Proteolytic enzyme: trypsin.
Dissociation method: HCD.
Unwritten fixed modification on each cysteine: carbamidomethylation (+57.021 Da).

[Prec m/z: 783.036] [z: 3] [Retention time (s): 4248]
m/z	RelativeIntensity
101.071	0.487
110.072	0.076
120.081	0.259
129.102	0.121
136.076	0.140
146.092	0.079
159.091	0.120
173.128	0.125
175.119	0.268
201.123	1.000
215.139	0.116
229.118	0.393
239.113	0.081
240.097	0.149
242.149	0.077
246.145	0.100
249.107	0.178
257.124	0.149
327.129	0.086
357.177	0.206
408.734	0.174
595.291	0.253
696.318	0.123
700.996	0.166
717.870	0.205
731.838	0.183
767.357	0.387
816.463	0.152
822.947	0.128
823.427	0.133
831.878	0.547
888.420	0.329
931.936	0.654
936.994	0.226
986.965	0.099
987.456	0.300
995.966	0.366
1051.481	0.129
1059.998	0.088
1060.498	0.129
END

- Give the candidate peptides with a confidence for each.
  DLQQSIEAASDEEDLRWWR
Confidence in the match: firm

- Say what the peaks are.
  175.119 (y1) | 816.463 (y5) | 408.734 (y5^2) | 595.291 (y8^2) | 696.318 (y10^2) | 731.838 (y11^2) | 767.357 (y12^2) | 831.878 (y13^2) | 888.420 (y14^2) | 931.936 (y15^2) | 995.966 (y16^2) | 1059.998 (y17^2) | 229.118 (b2) | 357.177 (b3) | 986.965 (y16-H2O^2) | 987.456 (y16-NH3^2) | 1051.481 (y17-NH3^2) | 201.123 (a2) | 242.149 (int. LQ) | 257.124 (int. QQ) | 101.071 (imm Q) | 159.091 (imm W) | 1060.498 (y17^2 M+1)

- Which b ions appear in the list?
  b2 and b3.

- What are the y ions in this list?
  y1, y5, y8, y10, y11, y12, y13, y14, y15, y16 and y17.

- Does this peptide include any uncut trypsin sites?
  Yes; the enzyme missed 1, after R16.